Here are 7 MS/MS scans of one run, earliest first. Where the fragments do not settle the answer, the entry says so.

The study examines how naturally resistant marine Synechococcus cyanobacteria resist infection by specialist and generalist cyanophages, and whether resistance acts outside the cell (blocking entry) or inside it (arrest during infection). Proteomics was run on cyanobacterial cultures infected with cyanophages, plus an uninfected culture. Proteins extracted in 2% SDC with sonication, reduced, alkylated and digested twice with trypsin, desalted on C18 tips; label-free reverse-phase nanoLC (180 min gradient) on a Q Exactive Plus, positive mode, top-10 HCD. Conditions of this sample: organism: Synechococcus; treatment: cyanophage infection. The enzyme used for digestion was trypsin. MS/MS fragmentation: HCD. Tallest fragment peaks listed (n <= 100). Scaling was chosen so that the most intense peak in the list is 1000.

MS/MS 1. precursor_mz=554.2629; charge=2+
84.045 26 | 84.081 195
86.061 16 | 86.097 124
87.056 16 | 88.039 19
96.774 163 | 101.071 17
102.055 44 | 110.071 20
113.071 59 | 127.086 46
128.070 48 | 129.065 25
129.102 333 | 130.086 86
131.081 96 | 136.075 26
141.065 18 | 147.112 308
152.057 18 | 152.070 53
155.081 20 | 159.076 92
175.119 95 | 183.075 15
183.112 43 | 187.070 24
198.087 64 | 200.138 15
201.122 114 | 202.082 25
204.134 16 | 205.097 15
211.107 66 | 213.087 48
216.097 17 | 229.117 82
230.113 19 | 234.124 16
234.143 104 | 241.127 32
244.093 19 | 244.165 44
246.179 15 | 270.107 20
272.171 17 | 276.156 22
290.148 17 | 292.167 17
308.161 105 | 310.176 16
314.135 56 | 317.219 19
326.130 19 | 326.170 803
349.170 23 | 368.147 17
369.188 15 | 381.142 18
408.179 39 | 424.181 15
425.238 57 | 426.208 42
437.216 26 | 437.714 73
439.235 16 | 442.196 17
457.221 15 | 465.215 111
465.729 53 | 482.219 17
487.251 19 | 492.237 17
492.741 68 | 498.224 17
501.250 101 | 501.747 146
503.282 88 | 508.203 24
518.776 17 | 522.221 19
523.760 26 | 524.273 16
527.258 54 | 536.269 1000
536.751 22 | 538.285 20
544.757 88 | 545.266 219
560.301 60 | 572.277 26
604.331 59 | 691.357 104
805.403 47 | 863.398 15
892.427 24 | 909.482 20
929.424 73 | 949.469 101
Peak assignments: y1 (147.112), y2 (246.179), y3 (317.219), y5 (503.282), y6 (604.331), y7 (691.357), y8 (805.403), y9 (892.427), y10 (949.469), b2 (159.076), b3 (216.097), y1-H2O (129.102), y1-NH3 (130.086), y9-H2O²⁺ (437.714), b2-H2O (141.065), b3-H2O (198.087), a2 (131.081), prec-H2O²⁺ (545.266), E-H2O immonium (84.045), K-NH3 immonium (84.081), N immonium (87.056), E immonium (102.055)
Top hit: GTGSNSTGEAVK - 0.90
Molecular formula: C43H74N14O20 | Calculated monoisotopic mass: 1106.5204 Da | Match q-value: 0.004

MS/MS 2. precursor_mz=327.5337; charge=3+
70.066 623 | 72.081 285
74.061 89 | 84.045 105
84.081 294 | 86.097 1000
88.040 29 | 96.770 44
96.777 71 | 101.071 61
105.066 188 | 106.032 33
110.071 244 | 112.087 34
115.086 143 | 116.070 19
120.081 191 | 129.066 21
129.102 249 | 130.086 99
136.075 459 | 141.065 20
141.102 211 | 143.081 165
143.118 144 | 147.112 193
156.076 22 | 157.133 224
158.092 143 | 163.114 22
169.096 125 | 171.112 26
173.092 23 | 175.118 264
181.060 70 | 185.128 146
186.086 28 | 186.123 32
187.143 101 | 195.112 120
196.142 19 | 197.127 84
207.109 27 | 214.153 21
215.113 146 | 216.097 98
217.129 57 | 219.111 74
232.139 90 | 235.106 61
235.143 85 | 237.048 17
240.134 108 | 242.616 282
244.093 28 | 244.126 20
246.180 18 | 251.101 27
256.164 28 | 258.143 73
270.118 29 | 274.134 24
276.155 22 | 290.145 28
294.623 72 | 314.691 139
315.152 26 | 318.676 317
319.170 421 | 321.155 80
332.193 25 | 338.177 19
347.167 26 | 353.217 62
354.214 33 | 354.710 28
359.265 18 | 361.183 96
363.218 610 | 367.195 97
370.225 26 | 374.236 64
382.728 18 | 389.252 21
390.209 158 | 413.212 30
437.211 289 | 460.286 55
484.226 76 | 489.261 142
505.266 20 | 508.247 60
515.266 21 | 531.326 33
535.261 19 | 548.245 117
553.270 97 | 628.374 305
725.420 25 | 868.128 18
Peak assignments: y1 (147.112), y1²⁺ (74.061), y3 (389.252), y4 (460.286), y5 (531.326), y6 (628.374), y6²⁺ (314.691), y7 (725.420), y7²⁺ (363.218), b2 (185.128), b3 (256.164), b4 (353.217), y1-H2O (129.102), y1-NH3 (130.086), y2-H2O (186.123), y7-NH3²⁺ (354.710), a2 (157.133), internal AAP (240.134), P immonium (70.066), K-NH3 immonium (84.081), L/I immonium (86.097)
Top hit: LAAPPAAK[+57.0215]GK - 0.75

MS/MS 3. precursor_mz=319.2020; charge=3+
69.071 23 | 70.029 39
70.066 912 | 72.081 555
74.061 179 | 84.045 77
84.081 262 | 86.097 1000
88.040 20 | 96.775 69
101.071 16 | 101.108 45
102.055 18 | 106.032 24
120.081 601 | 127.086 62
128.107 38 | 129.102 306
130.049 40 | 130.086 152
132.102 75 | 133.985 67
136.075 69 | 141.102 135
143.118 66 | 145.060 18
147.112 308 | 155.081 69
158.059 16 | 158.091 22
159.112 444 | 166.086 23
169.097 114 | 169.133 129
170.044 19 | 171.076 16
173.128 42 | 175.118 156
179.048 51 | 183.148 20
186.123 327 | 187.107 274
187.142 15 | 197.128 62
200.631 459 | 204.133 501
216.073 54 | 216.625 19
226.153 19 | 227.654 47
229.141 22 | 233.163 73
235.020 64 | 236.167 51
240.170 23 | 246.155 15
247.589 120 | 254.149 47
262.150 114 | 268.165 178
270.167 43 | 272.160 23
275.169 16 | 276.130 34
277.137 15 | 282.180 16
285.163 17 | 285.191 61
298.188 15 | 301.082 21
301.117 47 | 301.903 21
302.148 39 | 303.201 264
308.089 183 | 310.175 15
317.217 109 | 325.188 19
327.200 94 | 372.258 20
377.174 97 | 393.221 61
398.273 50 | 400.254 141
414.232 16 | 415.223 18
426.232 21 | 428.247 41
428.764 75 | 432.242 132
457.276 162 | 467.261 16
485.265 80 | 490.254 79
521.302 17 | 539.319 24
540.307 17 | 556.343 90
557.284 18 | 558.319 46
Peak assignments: y1 (147.112), y1²⁺ (74.061), y2 (204.133), y3 (303.201), y4 (400.254), y4²⁺ (200.631), y5 (457.276), y5²⁺ (229.141), y6 (558.319), y8²⁺ (428.764), b2 (285.191), b3 (398.273), b5 (556.343), b6²⁺ (327.200), y1-H2O (129.102), y1-NH3 (130.086), y2-H2O (186.123), y2-NH3 (187.107), y6-H2O (540.307), b2-NH3 (268.165), b5-NH3 (539.319), internal GP-CO (127.086), internal GP (155.081), internal PV-CO (169.133), internal PV (197.128), internal GPV (254.149), internal ITG (272.160), P immonium (70.066), V immonium (72.081), K-NH3 immonium (84.081), L/I immonium (86.097), K immonium (101.108)
Top hit: VK[+57.0215]ITGPVGK - 0.60 / [+57.0215]-VKITGPVGK - 0.15
These differ only in where the modification sits.

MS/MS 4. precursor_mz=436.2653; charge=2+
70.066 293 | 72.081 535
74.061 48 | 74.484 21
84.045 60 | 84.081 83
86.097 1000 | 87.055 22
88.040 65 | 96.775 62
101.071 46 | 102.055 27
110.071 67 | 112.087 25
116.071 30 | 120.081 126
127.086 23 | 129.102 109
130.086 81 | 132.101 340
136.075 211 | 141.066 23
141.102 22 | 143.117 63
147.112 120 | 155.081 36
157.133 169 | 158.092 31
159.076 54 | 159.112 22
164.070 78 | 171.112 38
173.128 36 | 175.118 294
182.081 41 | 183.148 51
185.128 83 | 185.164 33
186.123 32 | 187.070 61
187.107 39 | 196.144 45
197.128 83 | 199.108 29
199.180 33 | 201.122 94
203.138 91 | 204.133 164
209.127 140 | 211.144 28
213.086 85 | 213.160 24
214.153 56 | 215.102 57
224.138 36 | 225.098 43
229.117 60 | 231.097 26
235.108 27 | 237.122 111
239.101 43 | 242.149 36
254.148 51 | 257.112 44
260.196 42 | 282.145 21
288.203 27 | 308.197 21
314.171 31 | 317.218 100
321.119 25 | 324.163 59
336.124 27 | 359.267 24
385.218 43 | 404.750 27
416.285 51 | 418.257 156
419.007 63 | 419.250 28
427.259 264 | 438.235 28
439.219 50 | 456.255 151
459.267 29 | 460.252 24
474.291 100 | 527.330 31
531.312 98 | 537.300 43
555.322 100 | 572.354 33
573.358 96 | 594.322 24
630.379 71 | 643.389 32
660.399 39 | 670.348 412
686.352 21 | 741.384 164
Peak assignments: y1 (204.133), y2 (317.218), y3 (416.285), y4 (531.312), y5 (630.379), b2 (242.149), y1-H2O (186.123), y1-NH3 (187.107), b2-H2O (224.138), b4-H2O (438.235), b4-NH3 (439.219), b5-H2O (537.300), a1 (101.071), a2 (214.153), prec-H2O²⁺ (427.259), internal VDV (314.171), V immonium (72.081), Q-NH3 immonium (84.045), L/I immonium (86.097), D immonium (88.040)
Top hit: QLVDVLK[+57.0215] - 0.55

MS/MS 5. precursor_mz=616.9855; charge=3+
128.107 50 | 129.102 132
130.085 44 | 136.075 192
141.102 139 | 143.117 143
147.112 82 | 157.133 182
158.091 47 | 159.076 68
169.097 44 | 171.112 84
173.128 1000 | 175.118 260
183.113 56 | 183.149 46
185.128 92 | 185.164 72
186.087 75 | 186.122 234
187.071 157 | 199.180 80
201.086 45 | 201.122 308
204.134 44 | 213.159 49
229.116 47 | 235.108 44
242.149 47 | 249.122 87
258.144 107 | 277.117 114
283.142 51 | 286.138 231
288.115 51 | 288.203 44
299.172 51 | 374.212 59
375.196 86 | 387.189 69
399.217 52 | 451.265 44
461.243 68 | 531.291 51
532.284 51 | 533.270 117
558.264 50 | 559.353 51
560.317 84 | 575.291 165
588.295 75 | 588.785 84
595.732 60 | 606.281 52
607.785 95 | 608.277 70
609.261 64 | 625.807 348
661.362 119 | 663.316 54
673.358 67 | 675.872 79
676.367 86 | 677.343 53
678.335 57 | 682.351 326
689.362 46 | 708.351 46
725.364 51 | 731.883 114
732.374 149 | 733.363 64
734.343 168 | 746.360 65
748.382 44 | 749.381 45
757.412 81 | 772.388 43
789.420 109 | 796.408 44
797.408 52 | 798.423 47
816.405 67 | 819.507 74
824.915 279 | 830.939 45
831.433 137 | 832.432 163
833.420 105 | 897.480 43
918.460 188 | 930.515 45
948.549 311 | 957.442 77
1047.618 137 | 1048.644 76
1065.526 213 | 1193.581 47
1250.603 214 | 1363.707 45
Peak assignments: y1 (175.118), y3 (375.196), y4 (560.317), y5 (661.362), y6 (789.420), y7 (918.460), y8 (1065.526), y8²⁺ (533.270), y9 (1193.581), y10 (1250.603), y10²⁺ (625.807), y11 (1363.707), y11²⁺ (682.351), y12²⁺ (731.883), y13²⁺ (796.408), y14²⁺ (824.915), b2 (201.122), b3 (258.144), b4 (387.189), y1-NH3 (158.091), y6-NH3 (772.388), y9-H2O²⁺ (588.295), y9-NH3²⁺ (588.785), y14-NH3²⁺ (816.405), b2-H2O (183.113), a2 (173.128), internal IG-CO (143.117), internal GE-CO (159.076), internal IG (171.112), internal VL-CO (185.164), internal GQ (186.087), internal GE (187.071), internal AE (201.086), internal VL (213.159), internal EV (229.116), internal FE-CO (249.122), internal FE (277.117), internal GEV (286.138), internal LGQ (299.172)
Top hit: SIGEVLGQFEQTK[+57.0215]AER - 0.90
Molecular formula: C79H129N23O28 | Calculated monoisotopic mass: 1847.9377 Da | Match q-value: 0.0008

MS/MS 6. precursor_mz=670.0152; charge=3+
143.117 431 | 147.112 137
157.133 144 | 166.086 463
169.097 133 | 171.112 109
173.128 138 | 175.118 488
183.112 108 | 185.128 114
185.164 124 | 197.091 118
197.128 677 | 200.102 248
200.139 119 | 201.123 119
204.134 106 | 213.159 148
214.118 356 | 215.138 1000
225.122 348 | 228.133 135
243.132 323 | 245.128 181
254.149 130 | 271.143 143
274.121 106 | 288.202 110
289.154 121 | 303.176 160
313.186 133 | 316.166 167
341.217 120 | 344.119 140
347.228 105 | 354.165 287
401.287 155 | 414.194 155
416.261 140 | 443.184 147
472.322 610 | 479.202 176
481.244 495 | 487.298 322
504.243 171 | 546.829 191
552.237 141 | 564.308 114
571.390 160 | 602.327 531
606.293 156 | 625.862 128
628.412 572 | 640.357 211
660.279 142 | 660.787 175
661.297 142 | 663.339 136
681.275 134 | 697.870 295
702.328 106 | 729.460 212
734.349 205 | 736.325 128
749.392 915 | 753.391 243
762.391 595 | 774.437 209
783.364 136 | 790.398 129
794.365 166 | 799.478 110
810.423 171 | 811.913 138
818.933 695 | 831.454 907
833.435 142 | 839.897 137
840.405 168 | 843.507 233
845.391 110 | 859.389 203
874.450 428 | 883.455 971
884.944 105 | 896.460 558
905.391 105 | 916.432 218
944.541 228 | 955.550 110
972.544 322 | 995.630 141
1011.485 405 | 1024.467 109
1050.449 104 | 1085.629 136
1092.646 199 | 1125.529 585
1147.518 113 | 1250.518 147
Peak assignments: y1 (175.118), y2 (288.202), y3 (401.287), y4 (472.322), y5 (571.390), y6 (628.412), y7 (729.460), y8 (843.507), y9 (972.544), y10 (1085.629), y11²⁺ (640.357), y12²⁺ (697.870), y13²⁺ (762.391), y14²⁺ (818.933), y15²⁺ (883.455), b2 (243.132), y13-H2O²⁺ (753.391), y14-NH3²⁺ (810.423), y15-H2O²⁺ (874.450), b2-H2O (225.122), b3-H2O (354.165), b7-H2O (905.391), b9-H2O (1147.518), a2 (215.138), internal GVA (228.133), internal GVAL (341.217), internal LEDH[+57.0215] (552.237)
Top hit: EIELEDH[+57.0215]IENTGVALIR - 0.90
Molecular formula: C86H142N24O31 | Calculated monoisotopic mass: 2007.0273 Da | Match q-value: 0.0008

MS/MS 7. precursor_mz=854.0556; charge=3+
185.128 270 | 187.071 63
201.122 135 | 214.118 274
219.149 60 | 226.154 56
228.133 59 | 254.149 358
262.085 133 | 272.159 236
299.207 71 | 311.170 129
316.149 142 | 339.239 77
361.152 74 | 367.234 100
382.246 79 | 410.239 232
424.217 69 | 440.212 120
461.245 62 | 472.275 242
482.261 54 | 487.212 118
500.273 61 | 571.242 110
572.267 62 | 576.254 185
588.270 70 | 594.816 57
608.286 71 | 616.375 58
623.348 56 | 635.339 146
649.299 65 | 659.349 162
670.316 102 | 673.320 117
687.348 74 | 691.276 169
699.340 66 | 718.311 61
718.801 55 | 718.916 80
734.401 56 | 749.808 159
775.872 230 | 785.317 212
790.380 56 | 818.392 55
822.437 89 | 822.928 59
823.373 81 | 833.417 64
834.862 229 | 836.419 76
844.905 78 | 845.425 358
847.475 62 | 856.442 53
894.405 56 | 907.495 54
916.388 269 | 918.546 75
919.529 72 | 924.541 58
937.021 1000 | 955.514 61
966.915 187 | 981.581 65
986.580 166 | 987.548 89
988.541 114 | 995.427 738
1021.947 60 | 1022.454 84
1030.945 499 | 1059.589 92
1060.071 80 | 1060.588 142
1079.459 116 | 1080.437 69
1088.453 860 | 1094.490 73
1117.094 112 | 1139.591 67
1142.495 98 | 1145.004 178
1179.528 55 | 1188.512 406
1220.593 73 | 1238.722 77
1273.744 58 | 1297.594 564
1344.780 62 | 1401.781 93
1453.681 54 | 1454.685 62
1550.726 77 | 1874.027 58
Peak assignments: y5 (576.254), y6 (691.276), y13²⁺ (749.808), y14²⁺ (785.317), y15²⁺ (834.862), y16²⁺ (916.388), y17²⁺ (966.915), y18²⁺ (995.427), y19²⁺ (1030.945), y20²⁺ (1088.453), y22²⁺ (1188.512), b2 (185.128), b3 (272.159), b5 (500.273), b22²⁺ (1145.004), y19-H2O²⁺ (1021.947), y20-H2O²⁺ (1079.459), b3-H2O (254.149), b4-H2O (367.234), b5-H2O (482.261), a5 (472.275), internal VAG (228.133), internal SID (316.149), y19-H2O²⁺ M+1 (1022.454)
Top hit: ALSIDAGTYVAGFSNMRN[+0.9840]DGC[+57.0215]SPR - 0.75 / ALSIDAGTYVAGFSN[+0.9840]MRNDGC[+57.0215]SPR - 0.20
These differ only in where the modification sits.